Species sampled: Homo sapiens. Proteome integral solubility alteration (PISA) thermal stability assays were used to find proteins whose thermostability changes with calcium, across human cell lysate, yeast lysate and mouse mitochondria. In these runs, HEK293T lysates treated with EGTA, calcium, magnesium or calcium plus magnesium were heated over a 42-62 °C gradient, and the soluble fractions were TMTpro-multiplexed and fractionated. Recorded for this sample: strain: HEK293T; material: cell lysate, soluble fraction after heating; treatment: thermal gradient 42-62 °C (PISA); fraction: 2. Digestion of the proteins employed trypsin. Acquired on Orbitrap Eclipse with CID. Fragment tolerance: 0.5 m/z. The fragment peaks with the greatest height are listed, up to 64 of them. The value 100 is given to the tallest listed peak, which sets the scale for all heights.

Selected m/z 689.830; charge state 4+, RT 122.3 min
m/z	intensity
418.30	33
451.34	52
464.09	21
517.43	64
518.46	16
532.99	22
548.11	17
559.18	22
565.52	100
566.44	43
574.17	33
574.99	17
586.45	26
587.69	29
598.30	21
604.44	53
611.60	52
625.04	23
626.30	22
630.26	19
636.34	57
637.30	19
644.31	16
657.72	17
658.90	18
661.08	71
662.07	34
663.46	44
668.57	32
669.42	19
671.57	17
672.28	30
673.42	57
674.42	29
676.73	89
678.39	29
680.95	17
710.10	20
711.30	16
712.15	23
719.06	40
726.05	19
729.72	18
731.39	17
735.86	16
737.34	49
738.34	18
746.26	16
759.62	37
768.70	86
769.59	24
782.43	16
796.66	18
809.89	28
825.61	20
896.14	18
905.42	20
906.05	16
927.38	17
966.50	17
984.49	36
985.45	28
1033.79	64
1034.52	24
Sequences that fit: {"(tmtpro)-LVSSPC(cam)C(cam)IVTSTYGW(kyn)TANM(ox)ER": 0.90}
Modified residues: a TMTpro tag on the N-terminus, carbamidomethylation on C6, carbamidomethylation on C7, oxidation to kynurenine on W15 and oxidation on M19
Protein: Heat shock protein HSP 90-beta (HSP90AB1, P08238)
Neutral mass: 2755.291 Da
Order taken from the database: P5-I8, T12-Y13, A17-N18, M19-R21
Fragment assignments: {"418.30": "b_1+", "451.34": "y_3+", "517.43": "b_2+", "518.46": "b_2+ iso1", "586.45": "b_3-H2O+", "604.44": "b_3+", "625.04": "y_10++", "636.34": "y_5+", "637.30": "y_5+ iso1", "668.57": "y_11++", "719.06": "y_12++", "737.34": "y_6+", "738.34": "y_6+ iso1", "768.70": "y_13++", "796.66": "b_12-H2O++", "927.38": "y_7+", "966.50": "y_8-H2O+", "984.49": "y_8+", "985.45": "y_8+ iso1", "1033.79": "y_17++"}